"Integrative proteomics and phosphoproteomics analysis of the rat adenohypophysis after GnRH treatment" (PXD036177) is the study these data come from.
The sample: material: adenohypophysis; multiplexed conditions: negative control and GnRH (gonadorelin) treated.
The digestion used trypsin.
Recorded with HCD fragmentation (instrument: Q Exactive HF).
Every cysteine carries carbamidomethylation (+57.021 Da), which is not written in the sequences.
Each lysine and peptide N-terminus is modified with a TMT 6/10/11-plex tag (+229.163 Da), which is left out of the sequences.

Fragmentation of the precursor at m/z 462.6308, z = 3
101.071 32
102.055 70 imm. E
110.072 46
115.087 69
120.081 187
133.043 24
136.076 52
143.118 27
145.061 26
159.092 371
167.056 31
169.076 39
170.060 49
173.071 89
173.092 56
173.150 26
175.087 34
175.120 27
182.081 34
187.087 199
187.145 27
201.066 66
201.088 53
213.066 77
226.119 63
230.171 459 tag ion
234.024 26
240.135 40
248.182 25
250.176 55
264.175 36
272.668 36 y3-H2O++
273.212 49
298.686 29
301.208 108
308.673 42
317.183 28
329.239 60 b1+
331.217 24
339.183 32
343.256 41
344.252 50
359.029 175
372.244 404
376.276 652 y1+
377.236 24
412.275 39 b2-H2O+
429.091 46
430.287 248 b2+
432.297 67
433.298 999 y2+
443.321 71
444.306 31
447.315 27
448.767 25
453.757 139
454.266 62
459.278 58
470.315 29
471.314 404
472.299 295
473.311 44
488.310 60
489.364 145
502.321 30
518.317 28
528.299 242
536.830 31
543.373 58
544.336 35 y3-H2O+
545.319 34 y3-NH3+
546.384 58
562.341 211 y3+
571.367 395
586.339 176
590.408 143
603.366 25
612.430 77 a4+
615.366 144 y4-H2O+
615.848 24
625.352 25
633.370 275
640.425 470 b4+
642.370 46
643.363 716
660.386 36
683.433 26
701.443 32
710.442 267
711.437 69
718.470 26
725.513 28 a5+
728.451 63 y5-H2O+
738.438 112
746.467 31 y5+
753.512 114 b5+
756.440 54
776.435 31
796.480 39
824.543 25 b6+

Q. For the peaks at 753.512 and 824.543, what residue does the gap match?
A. Here the gap is 71.031, a match for alanine (A) with its residue mass of 71.037.

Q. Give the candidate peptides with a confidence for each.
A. {"VTPLLAEGK": 0.99}

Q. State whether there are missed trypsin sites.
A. It has none.

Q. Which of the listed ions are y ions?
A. y1, y2, y3 and y5.

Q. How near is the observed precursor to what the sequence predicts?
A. We calculate m/z 462.6305, so the error is +0.7 ppm.

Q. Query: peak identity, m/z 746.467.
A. At m/z 746.467: y5+, corresponding to the last 5 residues (LAEGK), charge 1+.